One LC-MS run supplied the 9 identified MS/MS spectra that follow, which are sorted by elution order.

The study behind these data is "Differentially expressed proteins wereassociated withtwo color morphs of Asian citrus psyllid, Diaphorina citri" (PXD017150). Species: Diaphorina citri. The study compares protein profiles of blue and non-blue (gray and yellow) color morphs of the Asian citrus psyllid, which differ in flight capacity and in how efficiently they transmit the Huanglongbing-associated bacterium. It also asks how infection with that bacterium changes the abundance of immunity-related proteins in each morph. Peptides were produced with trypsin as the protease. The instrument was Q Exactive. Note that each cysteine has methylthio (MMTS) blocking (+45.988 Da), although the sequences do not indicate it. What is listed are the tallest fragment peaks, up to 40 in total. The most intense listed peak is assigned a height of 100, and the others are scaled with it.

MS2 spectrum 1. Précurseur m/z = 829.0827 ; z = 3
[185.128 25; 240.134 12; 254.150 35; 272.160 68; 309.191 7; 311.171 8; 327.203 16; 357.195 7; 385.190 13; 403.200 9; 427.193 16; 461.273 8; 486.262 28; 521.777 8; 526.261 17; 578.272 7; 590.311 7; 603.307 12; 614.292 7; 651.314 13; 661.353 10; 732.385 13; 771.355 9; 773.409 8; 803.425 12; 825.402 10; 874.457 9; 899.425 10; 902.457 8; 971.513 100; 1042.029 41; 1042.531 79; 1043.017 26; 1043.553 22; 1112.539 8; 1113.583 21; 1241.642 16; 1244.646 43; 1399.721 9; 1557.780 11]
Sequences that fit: {"LASMPSGGGAVSASAGAAAPAAAAEEGKK": 0.99}
Protein: Large ribosomal subunit protein P2 (LOC103516225, Q0PXX2); Protein positions: 62-90
Ions assigned:
b2: 185.13
AAP internal: 240.13
b3-H2O: 254.15
b3: 272.16
AAAP internal: 311.17
b4-H2O: 385.19
b4: 403.20
PSGGGA internal: 427.19
y4: 461.27
y10++: 486.26
y11++: 521.78
y5: 590.31
y6: 661.35
y7: 732.39
y8: 803.43
y9: 874.46
y10: 971.51
y25++: 1042.03
y25++ iso1: 1042.53
y12: 1113.58
y14: 1241.64
y16: 1399.72
y18: 1557.78

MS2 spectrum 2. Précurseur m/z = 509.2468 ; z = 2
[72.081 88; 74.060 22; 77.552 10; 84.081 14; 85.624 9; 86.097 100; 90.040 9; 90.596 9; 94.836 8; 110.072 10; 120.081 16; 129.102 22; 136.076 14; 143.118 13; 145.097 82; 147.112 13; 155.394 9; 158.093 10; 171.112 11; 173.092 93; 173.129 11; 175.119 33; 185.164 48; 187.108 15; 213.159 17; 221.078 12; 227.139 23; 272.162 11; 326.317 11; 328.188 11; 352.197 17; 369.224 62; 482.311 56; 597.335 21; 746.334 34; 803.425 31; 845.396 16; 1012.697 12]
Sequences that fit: {"TAVCDIPPR": 0.99}
Ions assigned:
imm V: 72.08
a1: 74.06
imm L/I: 86.10
AV-CO internal: 143.12
a2: 145.10
y1-NH3: 158.09
AV internal: 171.11
b2: 173.09
y1: 175.12
b3: 272.16
y3-NH3: 352.20
y3: 369.22
y4: 482.31
y5: 597.34
b7: 746.33
y7: 845.40

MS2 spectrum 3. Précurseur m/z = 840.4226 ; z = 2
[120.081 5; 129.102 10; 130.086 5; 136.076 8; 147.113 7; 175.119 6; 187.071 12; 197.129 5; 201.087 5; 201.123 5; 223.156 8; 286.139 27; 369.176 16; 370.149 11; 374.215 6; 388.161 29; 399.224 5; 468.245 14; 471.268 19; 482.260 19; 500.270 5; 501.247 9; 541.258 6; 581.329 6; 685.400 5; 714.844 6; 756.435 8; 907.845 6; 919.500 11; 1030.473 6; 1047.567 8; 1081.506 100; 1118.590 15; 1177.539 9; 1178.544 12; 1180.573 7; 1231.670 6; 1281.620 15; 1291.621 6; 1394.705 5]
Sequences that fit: {"DAVITVPAYFNDAQR": 0.99}
Ions assigned:
imm F: 120.08
imm Y: 136.08
y1: 175.12
b2: 187.07
VP internal: 197.13
TV internal: 201.12
b3: 286.14
y3: 374.22
b4: 399.22
b5-H2O: 482.26
b5: 500.27
y9++: 541.26
b6-H2O: 581.33
y9: 1081.51
y10: 1180.57
y11: 1281.62
y12: 1394.71
Further peaks fit a co-eluting peptide: AETFLAQYATIPGAAR, charge 2, m/z 840.44; its peaks: b2 201.09, y5 471.27, y7 685.40, y8 756.44, y9 919.50, y11 1118.59

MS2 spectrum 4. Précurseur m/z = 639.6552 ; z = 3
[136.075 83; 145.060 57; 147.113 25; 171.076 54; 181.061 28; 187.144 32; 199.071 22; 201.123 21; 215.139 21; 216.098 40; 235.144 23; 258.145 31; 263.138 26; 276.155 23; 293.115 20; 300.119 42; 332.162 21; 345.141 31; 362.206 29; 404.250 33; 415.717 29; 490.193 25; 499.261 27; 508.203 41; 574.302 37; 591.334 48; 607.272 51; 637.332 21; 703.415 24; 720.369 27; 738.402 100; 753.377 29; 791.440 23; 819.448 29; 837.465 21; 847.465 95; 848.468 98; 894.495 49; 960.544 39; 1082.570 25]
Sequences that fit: {"SGAEYVVESTGVFTTIEK": 0.99}
Protein: Glyceraldehyde-3-phosphate dehydrogenase (LOC103516640, A0A1S4EKC4); Protein positions: 87-104
Ions assigned:
imm Y: 136.08
b2: 145.06
y1: 147.11
TI-CO internal: 187.14
TI internal: 215.14
b3: 216.10
YV-CO internal: 235.14
y2-H2O: 258.15
YV internal: 263.14
y2: 276.16
EY internal: 293.12
b4: 345.14
YVV internal: 362.21
b5-H2O: 490.19
b5: 508.20
y5-NH3: 574.30
y5: 591.33
b6: 607.27
y6: 738.40
y7: 837.47
y8: 894.50
y10: 1082.57
Further peaks fit a co-eluting peptide: ESTLGSLWSGIK, charge 2, m/z 639.34; its peaks: y4 404.25, y6 703.42, y8 847.47, y9 960.54

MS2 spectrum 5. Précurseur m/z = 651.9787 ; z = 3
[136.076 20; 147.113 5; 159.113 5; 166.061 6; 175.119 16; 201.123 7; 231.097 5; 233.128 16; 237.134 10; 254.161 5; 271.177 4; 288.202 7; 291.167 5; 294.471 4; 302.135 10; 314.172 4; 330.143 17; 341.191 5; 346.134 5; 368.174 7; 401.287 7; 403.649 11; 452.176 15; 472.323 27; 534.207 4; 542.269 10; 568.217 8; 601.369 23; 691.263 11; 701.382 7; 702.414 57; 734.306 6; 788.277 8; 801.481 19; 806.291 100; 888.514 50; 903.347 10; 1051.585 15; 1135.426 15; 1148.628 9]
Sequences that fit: {"RPSSNCDPYSVTEALIR": 0.99}
Protein: glutamine synthetase (LOC103513816, A0A1S4EH34); Protein positions: 158-174
Ions assigned:
imm Y: 136.08
y1: 175.12
VT internal: 201.12
TE internal: 231.10
b2-NH3: 237.13
b2: 254.16
y2-NH3: 271.18
y2: 288.20
TEA internal: 302.14
EAL internal: 314.17
b3: 341.19
b6++: 346.13
y3: 401.29
b7++: 403.65
b8++: 452.18
y4: 472.32
b5: 542.27
b10-H2O++: 568.22
y5: 601.37
b6: 691.26
y6: 702.41
b7-H2O: 788.28
y7: 801.48
b7: 806.29
y8: 888.51
b8: 903.35
y9: 1051.59
b10-H2O: 1135.43
y10: 1148.63

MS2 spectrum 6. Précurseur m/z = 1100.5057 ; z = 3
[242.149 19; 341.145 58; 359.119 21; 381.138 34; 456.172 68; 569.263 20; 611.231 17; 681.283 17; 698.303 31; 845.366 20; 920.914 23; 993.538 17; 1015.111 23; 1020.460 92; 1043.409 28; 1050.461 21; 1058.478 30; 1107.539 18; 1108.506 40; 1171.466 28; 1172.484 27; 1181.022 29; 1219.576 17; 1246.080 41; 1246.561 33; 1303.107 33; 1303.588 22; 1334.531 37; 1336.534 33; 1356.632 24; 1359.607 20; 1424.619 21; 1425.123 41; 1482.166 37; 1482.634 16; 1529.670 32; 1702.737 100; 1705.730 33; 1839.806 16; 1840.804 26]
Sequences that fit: {"AGLPNEDLEFVQFHPTGIYGAGCLITEGCR": 0.90}
Protein: Succinate dehydrogenase [ubiquinone] flavoprotein subunit, mitochondrial (LOC103524445, A0A3Q0IHL7); Protein positions: 280-309
Ions assigned:
b3: 242.15
PNE internal: 341.15
NED internal: 359.12
y3: 381.14
PNED internal: 456.17
y5: 611.23
y9: 1043.41
y11: 1171.47
y21++: 1181.02
y12: 1334.53
y24++: 1359.61
y27++: 1529.67
y16: 1702.74
y17: 1839.81
y17 iso1: 1840.80

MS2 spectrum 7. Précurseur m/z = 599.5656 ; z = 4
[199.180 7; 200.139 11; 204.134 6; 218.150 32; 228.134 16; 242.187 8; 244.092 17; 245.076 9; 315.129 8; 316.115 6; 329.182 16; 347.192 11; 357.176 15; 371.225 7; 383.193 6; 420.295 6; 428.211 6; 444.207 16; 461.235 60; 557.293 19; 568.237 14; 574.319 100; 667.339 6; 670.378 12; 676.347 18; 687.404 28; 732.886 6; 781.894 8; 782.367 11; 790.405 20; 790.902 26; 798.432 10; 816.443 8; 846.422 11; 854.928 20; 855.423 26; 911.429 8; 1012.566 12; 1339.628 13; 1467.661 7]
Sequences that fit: {"KLEGELQTLHSDLDELLNEAK": 0.99}
Protein: Myosin heavy chain, muscle-like (LOC103512418, A0A3Q0IZQ4); Protein positions: 996-1016
Ions assigned:
y2-H2O: 200.14
y2: 218.15
LN internal: 228.13
b2: 242.19
NE internal: 244.09
DE internal: 245.08
NEA internal: 315.13
EGE internal: 316.12
y3-H2O: 329.18
y3: 347.19
LNE internal: 357.18
b3: 371.23
GELQ internal: 428.21
y4-NH3: 444.21
y4: 461.24
b5: 557.29
y5: 574.32
b12-H2O++: 667.34
b6: 670.38
b12++: 676.35
y6: 687.40
b13++: 732.89
b14-NH3++: 781.89
b14++: 790.41
y14-NH3++: 790.90
b7: 798.43
y7: 816.44
b15++: 854.93
b15++ iso1: 855.42
b9: 1012.57

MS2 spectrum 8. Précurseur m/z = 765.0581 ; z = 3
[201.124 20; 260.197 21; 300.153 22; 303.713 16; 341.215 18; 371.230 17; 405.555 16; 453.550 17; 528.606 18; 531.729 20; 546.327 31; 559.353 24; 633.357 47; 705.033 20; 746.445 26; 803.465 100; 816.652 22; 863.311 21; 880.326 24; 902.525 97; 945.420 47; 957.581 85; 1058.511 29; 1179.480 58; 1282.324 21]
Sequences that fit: {"SGETEDNFIADLVVGLSTGQIK": 0.90}
Protein: Enolase (LOC103518187, A0A3Q0JGQ6); Protein positions: 394-415
Ions assigned:
LS internal: 201.12
y2: 260.20
IAD internal: 300.15
y3-NH3: 371.23
y5: 546.33
y6: 633.36
y7: 746.45
y8: 803.47
b8-NH3: 863.31
b8: 880.33
y9: 902.53
b11: 1179.48

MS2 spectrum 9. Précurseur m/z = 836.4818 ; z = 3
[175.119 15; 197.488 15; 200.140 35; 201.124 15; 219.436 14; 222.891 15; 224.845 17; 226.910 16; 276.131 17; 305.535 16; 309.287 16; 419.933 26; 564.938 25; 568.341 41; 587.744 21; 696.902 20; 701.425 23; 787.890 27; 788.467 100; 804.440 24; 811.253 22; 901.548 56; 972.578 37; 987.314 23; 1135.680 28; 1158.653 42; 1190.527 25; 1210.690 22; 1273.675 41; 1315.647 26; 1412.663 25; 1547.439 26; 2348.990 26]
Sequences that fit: {"RKPLVILAEDVDGEALSTLVVNR": 0.90}
Ions assigned:
y1: 175.12
LS internal: 201.12
b10++: 568.34
y6: 701.43
y7: 788.47
y8: 901.55
y9: 972.58
b10: 1135.68
y11: 1158.65
y12: 1273.68